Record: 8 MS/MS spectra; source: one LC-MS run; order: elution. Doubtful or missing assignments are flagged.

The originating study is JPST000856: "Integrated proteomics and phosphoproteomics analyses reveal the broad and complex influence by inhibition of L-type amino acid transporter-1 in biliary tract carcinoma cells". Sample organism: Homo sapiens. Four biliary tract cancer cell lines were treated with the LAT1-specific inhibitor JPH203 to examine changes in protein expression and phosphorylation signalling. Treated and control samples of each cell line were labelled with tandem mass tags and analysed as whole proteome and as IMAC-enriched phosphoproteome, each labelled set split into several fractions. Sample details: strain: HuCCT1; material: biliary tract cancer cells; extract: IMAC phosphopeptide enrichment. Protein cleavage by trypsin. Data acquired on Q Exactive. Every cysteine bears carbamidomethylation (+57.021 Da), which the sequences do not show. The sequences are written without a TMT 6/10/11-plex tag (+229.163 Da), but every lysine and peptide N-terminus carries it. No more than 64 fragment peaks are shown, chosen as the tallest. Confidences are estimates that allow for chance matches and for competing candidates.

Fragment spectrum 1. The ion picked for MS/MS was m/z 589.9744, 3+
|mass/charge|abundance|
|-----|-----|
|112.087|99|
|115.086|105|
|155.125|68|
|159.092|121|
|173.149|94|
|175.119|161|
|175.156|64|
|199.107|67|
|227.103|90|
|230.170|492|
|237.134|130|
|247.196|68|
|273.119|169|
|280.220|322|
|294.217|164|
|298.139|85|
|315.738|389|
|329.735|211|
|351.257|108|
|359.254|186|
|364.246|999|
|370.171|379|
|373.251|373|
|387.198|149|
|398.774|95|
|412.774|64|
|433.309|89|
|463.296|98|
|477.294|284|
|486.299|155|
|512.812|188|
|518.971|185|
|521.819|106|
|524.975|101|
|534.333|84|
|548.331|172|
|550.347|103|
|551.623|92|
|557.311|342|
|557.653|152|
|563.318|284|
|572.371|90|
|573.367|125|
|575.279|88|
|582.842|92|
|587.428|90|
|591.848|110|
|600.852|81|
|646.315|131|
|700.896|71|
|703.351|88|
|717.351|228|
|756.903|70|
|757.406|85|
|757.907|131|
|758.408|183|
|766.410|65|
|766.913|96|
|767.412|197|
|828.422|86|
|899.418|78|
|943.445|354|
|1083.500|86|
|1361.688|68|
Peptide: KAS[Phospho]DNEEAPLR (95%)
Assignments:
364.246 b3-98^2
230.170 whole tag
943.445 y8
557.311 precursor-98^3
329.735 b2^2
294.217 b1^2
175.119 y1
112.087 imm(R-17)
587.428 b1
828.422 y7
1083.500 y10-98
298.139 internal-EAP

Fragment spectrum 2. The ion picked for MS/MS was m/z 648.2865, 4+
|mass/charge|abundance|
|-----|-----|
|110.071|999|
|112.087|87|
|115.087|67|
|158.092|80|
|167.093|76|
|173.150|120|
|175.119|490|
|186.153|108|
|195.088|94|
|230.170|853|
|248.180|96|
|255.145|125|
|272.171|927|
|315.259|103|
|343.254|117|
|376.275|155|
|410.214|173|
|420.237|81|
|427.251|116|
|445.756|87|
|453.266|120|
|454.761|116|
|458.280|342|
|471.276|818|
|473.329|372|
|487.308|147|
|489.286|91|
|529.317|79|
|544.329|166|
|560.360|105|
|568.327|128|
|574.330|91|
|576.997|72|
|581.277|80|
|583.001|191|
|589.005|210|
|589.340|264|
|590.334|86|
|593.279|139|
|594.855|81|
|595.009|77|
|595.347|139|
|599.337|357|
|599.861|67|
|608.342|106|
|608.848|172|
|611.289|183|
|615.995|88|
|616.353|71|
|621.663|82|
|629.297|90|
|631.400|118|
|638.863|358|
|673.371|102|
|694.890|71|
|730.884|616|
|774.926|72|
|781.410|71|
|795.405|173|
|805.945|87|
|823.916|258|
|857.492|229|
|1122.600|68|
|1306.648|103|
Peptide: IDASKNEEDEGHS[Phospho]NSS[Phospho]PR (55%) or IDASKNEEDEGHSNS[Phospho]S[Phospho]PR (35%) or IDASKNEEDEGHS[Phospho]NS[Phospho]SPR (5%)
Assignments for the first candidate:
110.071 imm(H)
272.171 y2
230.170 whole tag
730.884 b9^2
175.119 y1
458.280 b2
823.916 b11^2
795.405 b10^2
608.848 b7^2
544.329 b6^2
487.308 b5^2
255.145 y2-17
343.254 b1
315.259 a1
673.371 b8^2
195.088 internal-GH
112.087 imm(R-17)
158.092 y1-17
529.317 b3
167.093 internal-GH-28
616.353 b4

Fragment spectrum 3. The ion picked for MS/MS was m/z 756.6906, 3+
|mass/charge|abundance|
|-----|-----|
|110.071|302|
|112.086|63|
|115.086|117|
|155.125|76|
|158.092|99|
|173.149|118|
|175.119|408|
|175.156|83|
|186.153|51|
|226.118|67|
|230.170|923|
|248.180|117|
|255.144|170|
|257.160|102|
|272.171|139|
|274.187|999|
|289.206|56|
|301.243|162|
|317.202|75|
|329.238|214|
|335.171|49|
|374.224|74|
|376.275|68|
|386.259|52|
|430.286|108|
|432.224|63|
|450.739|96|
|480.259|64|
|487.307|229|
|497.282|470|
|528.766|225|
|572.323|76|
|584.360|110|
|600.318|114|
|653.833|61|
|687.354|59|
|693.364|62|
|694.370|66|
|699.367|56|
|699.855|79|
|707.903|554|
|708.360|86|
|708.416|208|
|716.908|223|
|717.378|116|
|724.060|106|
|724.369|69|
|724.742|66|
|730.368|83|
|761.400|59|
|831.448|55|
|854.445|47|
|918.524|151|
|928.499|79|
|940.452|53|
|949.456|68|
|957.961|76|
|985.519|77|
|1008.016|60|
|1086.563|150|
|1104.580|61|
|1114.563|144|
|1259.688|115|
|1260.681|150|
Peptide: SGPESGRSS[Phospho]PYHSQLDVR (70%) or SGPESGRS[Phospho]SPYHSQLDVR (25%)
Assignments for the first candidate:
274.187 y2
230.170 whole tag
175.119 y1
110.071 imm(H)
528.766 b9-98^2
1114.563 y9
600.318 b4
257.160 y2-17
158.092 y1-17
450.739 b7^2
572.323 a4
317.202 b1
374.224 b2
112.086 imm(R-17)
687.354 b5
289.206 a1
854.445 y7

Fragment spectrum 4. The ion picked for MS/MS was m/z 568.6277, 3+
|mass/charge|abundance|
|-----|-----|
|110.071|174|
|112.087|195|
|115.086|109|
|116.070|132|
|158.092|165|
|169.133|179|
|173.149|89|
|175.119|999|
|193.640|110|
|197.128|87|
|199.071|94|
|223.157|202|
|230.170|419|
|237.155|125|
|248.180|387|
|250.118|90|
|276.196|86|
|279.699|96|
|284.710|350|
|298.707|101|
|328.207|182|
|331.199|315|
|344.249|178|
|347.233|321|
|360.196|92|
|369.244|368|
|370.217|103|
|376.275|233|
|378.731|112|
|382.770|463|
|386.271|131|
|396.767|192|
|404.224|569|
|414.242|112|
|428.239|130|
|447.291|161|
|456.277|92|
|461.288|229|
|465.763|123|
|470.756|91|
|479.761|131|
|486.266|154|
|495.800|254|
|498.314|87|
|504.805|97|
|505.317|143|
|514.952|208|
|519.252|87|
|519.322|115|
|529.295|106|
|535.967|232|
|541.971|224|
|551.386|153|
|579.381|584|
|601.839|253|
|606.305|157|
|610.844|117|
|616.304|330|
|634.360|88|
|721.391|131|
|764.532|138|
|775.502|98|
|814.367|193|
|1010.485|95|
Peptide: RPLPVES[Phospho]PDTQR (99%)
Assignments:
175.119 y1
579.381 b3-17
404.224 y3
230.170 whole tag
616.304 y5
347.233 b4^2
495.800 b7-98^2
601.839 b9-98^2
535.967 precursor-98^3
461.288 b6^2
112.087 imm(R-17)
814.367 y7-98
396.767 b5^2
158.092 y1-17
386.271 b1
193.640 b1^2
298.707 b3^2
775.502 b5-17
1010.485 y9-98
519.252 y4

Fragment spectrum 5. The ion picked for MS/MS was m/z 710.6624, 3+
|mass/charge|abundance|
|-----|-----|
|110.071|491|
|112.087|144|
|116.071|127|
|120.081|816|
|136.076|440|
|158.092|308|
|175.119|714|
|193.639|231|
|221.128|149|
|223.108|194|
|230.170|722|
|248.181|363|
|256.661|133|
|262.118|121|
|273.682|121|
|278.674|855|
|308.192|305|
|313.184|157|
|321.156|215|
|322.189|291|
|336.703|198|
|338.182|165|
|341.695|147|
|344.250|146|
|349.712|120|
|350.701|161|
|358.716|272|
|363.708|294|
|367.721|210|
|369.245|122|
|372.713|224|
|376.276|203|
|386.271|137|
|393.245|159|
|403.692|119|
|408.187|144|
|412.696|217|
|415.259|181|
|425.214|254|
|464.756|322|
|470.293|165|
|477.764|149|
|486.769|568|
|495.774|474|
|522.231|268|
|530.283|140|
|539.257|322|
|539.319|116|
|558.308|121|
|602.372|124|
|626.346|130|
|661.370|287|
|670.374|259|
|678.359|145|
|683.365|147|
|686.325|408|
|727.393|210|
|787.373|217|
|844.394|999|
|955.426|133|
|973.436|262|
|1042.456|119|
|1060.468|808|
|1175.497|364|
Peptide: RTS[Phospho]STLDSEGTFNSYR (85%) or RTSS[Phospho]TLDSEGTFNSYR (5%) or RT[Phospho]SSTLDSEGTFNSYR (5%)
Assignments for the first candidate:
844.394 y7
278.674 b3-98^2
120.081 imm(F)
1060.468 y9
230.170 whole tag
175.119 y1
486.769 b7-98^2
136.076 imm(Y)
686.325 y5
1175.497 y10
539.257 y4
158.092 y1-17
322.189 b4-98^2
522.231 y4-17
973.436 y8
425.214 y3
193.639 b1^2
372.713 b5-98^2
787.373 y6
412.696 b5-18^2
321.156 y2-17
338.182 y2
470.293 b2-17
112.087 imm(R-17)
408.187 y3-17
530.283 b8-98^2
386.271 b1
955.426 y8-18
262.118 internal-FN
1042.456 y9-18

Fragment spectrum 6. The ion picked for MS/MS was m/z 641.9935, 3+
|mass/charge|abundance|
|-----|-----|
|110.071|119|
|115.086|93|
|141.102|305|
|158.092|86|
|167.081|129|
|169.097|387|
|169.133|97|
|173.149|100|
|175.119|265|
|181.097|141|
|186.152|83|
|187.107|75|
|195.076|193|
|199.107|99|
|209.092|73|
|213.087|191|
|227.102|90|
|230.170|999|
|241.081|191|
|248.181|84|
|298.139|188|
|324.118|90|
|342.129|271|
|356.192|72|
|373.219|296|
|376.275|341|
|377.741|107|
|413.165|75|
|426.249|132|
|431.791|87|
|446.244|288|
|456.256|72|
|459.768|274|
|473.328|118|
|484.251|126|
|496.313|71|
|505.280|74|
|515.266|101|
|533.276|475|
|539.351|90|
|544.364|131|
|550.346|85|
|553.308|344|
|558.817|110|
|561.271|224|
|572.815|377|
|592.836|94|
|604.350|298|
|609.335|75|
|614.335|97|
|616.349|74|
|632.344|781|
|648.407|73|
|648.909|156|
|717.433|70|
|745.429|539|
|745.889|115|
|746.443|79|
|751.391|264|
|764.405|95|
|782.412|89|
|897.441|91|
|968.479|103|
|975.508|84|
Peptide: TDSVIIADQTPT[Phospho]PTR (95%)
Assignments:
230.170 whole tag
632.344 b4
745.429 b5
533.276 b3
553.308 y5-98
604.350 a4
373.219 y3
446.244 b2
175.119 y1
968.479 y9-98
515.266 b3-18
614.335 b4-18
897.441 y8-98
782.412 y7-98
158.092 y1-17
609.335 precursor-98^3
505.280 a3
456.256 y4-98
356.192 y3-17
717.433 a5

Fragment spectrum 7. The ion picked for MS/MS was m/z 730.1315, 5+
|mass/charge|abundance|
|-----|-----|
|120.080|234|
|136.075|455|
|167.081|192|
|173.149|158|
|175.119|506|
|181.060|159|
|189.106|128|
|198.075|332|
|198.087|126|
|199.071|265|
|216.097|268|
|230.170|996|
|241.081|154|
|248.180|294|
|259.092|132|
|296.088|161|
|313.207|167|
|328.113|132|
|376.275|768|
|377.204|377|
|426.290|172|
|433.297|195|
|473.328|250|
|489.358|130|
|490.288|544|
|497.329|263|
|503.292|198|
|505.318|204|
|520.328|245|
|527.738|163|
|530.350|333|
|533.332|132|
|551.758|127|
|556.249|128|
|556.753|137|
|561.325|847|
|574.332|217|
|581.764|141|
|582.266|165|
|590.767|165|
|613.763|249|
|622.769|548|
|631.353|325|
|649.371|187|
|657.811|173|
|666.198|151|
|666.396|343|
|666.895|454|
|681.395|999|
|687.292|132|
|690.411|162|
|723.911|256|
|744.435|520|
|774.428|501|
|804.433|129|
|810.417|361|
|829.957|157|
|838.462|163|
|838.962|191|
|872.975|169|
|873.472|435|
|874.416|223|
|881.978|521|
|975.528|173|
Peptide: M[Oxidation]LAES[Phospho]DES[Phospho]GDEESVSQTDKTELQNTLR (50%) or M[Oxidation]LAES[Phospho]DESGDEES[Phospho]VSQTDKTELQNTLR (35%) or M[Oxidation]LAES[Phospho]DESGDEESVS[Phospho]QTDKTELQNTLR (10%) or M[Oxidation]LAESDES[Phospho]GDEES[Phospho]VSQTDKTELQNTLR (5%)
Assignments for the first candidate:
230.170 whole tag
561.325 b3
490.288 b2
881.978 y13^2
744.435 y6
175.119 y1
774.428 y11^2
666.895 y9^2+i
873.472 y7
377.204 b1
666.396 y9^2
631.353 y5
497.329 b3-64
723.911 y10^2
874.416 b6-98
503.292 y4
838.962 y12^2+i
426.290 b2-64
872.975 y13-18^2
838.462 y12^2
829.957 y12-17^2
533.332 a3

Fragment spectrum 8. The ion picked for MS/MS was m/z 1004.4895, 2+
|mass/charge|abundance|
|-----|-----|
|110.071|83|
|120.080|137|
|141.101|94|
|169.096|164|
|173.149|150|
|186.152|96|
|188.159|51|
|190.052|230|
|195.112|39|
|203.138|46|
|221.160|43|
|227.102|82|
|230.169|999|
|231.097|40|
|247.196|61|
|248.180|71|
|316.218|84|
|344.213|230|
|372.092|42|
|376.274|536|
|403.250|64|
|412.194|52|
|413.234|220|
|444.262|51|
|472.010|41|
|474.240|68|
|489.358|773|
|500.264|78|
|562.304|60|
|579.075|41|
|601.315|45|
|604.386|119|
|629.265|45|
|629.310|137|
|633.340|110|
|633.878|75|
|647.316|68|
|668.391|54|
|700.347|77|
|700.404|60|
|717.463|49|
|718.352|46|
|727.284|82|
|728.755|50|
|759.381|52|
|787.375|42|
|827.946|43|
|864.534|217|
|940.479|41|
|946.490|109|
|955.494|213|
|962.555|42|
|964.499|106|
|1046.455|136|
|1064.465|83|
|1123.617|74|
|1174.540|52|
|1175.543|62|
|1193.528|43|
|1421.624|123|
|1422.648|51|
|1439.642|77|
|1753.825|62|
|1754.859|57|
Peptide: NS[Phospho]SEASSGDFLDLK (55%) or NSSEAS[Phospho]SGDFLDLK (35%) or NSS[Phospho]EASSGDFLDLK (10%)
Assignments for the first candidate:
230.169 whole tag
489.358 y2
376.274 y1
344.213 b1
413.234 b2-98
864.534 y5
955.494 precursor-98^2
120.080 imm(F)
629.310 b4-98
1046.455 b9-98
1421.624 b12-98
604.386 y3
316.218 a1
727.284 b4
500.264 b3-98
700.347 b5-98
1123.617 y8
562.304 y8^2
717.463 y4
1193.528 b10-98
787.375 b6-98